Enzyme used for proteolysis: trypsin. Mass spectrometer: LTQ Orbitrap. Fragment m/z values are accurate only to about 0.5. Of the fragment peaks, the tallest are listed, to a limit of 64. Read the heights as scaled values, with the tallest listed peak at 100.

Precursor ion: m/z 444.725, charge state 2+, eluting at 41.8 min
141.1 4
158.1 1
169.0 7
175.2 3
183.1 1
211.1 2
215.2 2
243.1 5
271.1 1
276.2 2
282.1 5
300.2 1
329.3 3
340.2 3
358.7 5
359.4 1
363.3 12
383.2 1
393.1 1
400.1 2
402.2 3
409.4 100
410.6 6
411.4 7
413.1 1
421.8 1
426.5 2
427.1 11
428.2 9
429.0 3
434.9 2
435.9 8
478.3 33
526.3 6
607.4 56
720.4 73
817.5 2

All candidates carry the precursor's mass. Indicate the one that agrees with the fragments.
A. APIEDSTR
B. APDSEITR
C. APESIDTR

Answer: A
b and y ion matches: 12 for A, 6 for B and 6 for C.

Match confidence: 99%
What each peak is:
y(7)^2 409.4
y(6) 720.4
y(5) 607.4
y(4) 478.3
y(3) 363.3
precursor-18^2 435.9
b(4) 411.4
b(5) 526.3
b(3) 282.1
a(2) 141.1
y(1) 175.2
y(2) 276.2
y(7) 817.5